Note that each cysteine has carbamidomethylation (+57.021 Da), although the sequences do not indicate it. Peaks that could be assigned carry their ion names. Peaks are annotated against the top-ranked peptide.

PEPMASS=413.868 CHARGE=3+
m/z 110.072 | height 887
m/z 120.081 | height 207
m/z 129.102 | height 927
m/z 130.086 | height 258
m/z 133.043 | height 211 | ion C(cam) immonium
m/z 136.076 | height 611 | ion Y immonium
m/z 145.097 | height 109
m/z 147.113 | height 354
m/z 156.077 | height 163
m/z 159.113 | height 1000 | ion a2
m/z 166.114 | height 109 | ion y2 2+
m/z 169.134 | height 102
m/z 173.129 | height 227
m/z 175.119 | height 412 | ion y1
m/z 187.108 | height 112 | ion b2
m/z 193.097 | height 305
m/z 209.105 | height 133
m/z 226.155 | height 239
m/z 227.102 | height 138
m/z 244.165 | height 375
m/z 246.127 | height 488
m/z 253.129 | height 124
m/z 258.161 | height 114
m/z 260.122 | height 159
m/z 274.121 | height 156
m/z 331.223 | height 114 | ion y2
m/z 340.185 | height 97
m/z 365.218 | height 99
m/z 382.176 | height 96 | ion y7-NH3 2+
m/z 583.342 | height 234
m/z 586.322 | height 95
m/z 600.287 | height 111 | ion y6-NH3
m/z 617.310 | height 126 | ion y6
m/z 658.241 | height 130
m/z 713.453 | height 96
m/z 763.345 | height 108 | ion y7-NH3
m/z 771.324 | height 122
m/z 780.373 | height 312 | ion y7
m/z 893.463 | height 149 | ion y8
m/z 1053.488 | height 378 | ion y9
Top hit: SVCLYGGGDRR
Reliability: very high, 99%
Modified residues: only the fixed ones; Elemental formula: C50H82N18O17S; Bond coverage: 6 of 10; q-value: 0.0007; Precursor neutral mass: 1238.582 Da

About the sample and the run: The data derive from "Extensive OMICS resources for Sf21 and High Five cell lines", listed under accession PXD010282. Species listed for the study: Spodoptera frugiperda and Trichoplusia ni. Sample conditions: strain: Sf21; material: cells; extract: tryptic peptides, high pH reversed-phase prefractionated; method: MaxQuant Andromeda peak list, HCD FTMS. Protein cleavage by trypsin. The peak lists were processed by MaxQuant, which moves fragments of known charge to their 1+ m/z.